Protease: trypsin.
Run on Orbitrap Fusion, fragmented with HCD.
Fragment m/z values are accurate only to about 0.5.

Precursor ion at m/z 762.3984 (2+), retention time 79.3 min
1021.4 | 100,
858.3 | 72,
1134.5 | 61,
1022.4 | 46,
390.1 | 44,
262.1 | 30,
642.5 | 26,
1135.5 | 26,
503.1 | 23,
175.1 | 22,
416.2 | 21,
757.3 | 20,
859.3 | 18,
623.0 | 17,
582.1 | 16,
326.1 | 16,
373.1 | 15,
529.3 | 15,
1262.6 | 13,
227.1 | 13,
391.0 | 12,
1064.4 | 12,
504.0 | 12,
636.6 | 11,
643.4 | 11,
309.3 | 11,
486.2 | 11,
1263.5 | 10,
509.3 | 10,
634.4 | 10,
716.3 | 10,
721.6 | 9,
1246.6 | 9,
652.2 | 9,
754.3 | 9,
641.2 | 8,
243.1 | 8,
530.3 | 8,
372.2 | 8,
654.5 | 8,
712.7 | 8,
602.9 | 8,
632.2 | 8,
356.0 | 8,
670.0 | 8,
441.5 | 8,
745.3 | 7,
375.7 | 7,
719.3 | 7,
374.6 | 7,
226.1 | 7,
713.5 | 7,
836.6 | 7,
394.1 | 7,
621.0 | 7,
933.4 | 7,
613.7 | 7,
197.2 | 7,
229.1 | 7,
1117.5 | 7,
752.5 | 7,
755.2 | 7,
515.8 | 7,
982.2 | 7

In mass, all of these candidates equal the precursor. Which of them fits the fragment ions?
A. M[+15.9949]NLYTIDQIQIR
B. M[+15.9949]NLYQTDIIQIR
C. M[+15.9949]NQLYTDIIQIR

C

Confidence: very high
Fragment matches:
175.1,y1
262.1,b2
372.2,b3-H2O
373.1,b3-NH3
390.1,b3
391.0,b3 iso1
416.2,y3
486.2,b4-NH3
503.1,b4
529.3,y4
623.0,y10-H2O^2+
642.5,y5
643.4,y5 iso1
757.3,y6
858.3,y7
859.3,y7 iso1
1021.4,y8
1022.4,y8 iso1
1117.5,y9-NH3
1134.5,y9
1135.5,y9 iso1
1262.6,y10
1263.5,y10 iso1